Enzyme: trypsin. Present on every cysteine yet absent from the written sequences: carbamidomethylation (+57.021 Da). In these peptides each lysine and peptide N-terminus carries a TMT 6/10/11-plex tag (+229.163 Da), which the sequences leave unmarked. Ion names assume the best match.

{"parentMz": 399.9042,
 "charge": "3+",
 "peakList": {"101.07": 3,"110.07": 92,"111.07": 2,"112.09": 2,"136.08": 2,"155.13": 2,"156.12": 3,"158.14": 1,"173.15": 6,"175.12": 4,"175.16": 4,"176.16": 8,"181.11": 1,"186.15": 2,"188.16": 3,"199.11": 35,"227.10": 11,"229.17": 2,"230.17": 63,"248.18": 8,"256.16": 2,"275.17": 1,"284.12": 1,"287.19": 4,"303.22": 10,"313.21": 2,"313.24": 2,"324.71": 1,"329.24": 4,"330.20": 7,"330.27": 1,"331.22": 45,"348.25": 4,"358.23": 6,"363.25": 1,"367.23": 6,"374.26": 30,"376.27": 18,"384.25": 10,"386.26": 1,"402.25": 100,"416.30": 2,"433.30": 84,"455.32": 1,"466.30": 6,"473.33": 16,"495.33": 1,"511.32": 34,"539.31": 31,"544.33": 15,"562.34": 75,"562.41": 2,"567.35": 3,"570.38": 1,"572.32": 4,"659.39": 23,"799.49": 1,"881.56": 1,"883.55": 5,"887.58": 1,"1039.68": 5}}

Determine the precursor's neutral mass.
Neutral mass: 1196.691 Da; formula: (m/z − 1.00728) × 3.

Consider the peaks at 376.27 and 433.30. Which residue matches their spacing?
Taking the difference yields 57.03, in agreement with glycine (G), residue mass 57.02.

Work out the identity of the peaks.
376.27 (y1 +K), 433.30 (y2 +G), 562.34 (y3 +E), 659.39 (y4 +P), 330.20 (y4++), 331.22 (b1 +T), 402.25 (b2 +A), 539.31 (b3 +H), 544.33 (y3-H2O), 384.25 (b2-H2O), 303.22 (a1), 374.26 (a2), 511.32 (a3), 199.11 (PE-CO internal), 227.10 (PE internal), 284.12 (PEG internal), 110.07 (imm H), 230.17 (intact tag)

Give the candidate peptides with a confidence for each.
{"TAHPEGK": 0.99}

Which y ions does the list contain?
y1, y2, y3 and y4.

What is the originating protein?
Tyrosine-protein kinase JAK3 (JAK3, P52333), residues 1111 to 1117.

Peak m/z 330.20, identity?
Assignment for m/z 330.20: y4++, i.e. the last 4 residues (PEGK), charge 2+.